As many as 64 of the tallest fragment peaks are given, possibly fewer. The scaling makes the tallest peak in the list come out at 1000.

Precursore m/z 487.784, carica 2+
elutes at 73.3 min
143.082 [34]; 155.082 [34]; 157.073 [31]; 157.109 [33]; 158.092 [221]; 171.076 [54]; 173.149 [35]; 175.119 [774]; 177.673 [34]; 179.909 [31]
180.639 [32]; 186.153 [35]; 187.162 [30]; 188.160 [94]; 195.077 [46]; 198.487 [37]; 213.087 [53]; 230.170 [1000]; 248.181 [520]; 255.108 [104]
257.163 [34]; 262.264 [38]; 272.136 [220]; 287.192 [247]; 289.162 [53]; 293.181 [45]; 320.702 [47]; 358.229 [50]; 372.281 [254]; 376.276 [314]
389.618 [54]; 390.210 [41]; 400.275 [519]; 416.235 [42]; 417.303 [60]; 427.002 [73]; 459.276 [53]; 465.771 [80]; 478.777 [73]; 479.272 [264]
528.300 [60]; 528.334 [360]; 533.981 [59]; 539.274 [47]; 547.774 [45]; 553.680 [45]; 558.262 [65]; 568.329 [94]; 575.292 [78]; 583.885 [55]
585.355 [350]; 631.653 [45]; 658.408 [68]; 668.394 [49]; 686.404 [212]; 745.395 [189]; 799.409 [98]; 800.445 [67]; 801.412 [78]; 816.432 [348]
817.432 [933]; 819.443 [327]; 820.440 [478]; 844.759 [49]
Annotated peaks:
ion	m/z
y1 +R	175.119
y2 +N	289.162
y3 +T	390.210
y5 +QG	575.292
b1 +[+229.1629]-G	287.192
b2 +L	400.275
b3 +Q	528.334
b4 +G	585.355
b5 +T	686.404
b6 +N	800.445
y1-H2O	157.109
y1-NH3	158.092
y2-NH3	272.136
y5-NH3	558.262
b4-NH3	568.329
b5-H2O	668.394
a2	372.281
a5	658.408
prec-H2O++	478.777
prec-NH3++	479.272
tag ion	230.170
Peptide: [+229.1629]-GLQGTNR
Confidence: high, 99%
Chemical formula: C37[13C]4H72N13[15N]O13
Calculated mass: 973.5508 Da
Intensity explained: 50%
Bond coverage: 6 of 6
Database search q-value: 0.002
Protein: Guanosine-3',5'-bis(diphosphate) 3'-pyrophosphohydrolase MESH1 (HDDC3, Q8N4P3)

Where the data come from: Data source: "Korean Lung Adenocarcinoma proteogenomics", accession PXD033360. The sample material stems from Homo sapiens. Sample conditions: material: lung tissue; clinical group: never-smoker lung adenocarcinoma without EGFR or ALK alteration; extract: tryptic peptides, high-pH reversed-phase fraction, global proteome; fraction: 13. Digestion: trypsin. The instrument was Q Exactive, and the fragmentation method was HCD.